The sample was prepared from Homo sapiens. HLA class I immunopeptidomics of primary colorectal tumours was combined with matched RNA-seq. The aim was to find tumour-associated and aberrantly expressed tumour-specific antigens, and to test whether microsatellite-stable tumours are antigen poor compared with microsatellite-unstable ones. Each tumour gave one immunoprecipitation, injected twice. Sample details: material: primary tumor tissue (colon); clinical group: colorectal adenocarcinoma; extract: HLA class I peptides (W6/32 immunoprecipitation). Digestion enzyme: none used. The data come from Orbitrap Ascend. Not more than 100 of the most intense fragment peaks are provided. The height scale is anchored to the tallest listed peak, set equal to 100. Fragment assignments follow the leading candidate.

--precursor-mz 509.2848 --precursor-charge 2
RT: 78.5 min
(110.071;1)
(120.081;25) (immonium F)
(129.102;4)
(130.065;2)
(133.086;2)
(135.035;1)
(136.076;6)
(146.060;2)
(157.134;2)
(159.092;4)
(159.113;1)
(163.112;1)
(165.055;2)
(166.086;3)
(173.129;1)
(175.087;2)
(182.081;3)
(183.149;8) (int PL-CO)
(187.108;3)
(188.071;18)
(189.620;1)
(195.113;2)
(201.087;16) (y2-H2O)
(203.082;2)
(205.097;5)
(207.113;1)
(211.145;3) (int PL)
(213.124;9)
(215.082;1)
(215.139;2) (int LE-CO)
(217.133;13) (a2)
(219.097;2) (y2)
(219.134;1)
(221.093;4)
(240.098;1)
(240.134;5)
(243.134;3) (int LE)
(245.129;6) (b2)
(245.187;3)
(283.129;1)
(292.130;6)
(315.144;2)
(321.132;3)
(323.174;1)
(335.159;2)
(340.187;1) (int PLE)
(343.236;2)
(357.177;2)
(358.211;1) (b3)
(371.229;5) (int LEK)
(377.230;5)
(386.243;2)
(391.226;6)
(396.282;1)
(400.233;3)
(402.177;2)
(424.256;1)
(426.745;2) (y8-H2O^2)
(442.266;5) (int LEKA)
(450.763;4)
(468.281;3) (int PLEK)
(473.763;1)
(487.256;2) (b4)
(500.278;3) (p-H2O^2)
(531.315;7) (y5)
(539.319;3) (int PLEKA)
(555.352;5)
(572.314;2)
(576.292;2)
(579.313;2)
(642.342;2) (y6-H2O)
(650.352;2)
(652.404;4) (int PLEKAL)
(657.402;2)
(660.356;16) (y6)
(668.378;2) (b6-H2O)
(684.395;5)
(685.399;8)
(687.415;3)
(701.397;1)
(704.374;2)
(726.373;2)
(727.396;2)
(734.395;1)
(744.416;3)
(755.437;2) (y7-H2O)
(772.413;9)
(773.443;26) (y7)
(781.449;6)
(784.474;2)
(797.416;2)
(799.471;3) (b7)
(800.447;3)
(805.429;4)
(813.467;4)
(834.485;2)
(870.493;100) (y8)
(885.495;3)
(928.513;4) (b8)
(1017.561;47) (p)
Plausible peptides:
* FPLEKALEA [0.99]
Calculated monoisotopic mass: 1016.5542 Da
Error: +0.8 ppm
Share of listed intensity explained: 60%
From protein: Sorbitol dehydrogenase (SORD, Q00796)
Protein positions: 326-334
Protein's organism: Homo sapiens